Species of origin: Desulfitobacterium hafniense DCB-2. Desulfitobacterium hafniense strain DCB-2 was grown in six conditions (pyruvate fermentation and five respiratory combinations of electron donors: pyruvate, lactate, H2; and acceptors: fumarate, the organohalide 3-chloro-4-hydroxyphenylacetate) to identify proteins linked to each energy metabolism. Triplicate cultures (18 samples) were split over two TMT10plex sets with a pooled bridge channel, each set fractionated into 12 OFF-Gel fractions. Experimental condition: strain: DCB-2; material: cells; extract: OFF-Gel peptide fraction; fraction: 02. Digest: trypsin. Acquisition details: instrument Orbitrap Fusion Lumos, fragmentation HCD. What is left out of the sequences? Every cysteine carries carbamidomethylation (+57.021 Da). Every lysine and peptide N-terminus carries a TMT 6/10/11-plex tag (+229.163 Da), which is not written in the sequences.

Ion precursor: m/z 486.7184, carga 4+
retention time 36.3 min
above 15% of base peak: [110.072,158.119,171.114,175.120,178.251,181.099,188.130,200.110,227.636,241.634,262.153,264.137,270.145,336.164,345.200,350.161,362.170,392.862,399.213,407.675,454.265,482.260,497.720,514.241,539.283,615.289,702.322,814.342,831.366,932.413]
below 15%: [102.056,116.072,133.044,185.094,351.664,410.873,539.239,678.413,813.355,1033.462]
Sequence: DHGCDPTTESTDHSR (prob. 99%)
Calculated monoisotopic mass: 1942.8278 Da; Matched intensity: 71%; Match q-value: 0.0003; Organism: Desulfitobacterium hafniense; Peptide ends: one end was not made by the enzyme; Order not shown by the fragments: none
Ions assigned: imm E 102.056, imm H 110.072, imm C(cam) 133.044, y1+ 175.120, y3++ 200.110, b2++ 241.634, y2+ 262.153, b3++ 270.145, b1+ 345.200, b4++ 350.161, y6++ 351.664, y3+ 399.213, b5++ 407.675, a2+ 454.265, b2+ 482.260, b7-H2O++ 497.720, y4+ 514.241, b3+ 539.283, y5+ 615.289, y6+ 702.322, y7-H2O+ 813.355, b5+ 814.342, y7+ 831.366, y8+ 932.413, y9+ 1033.462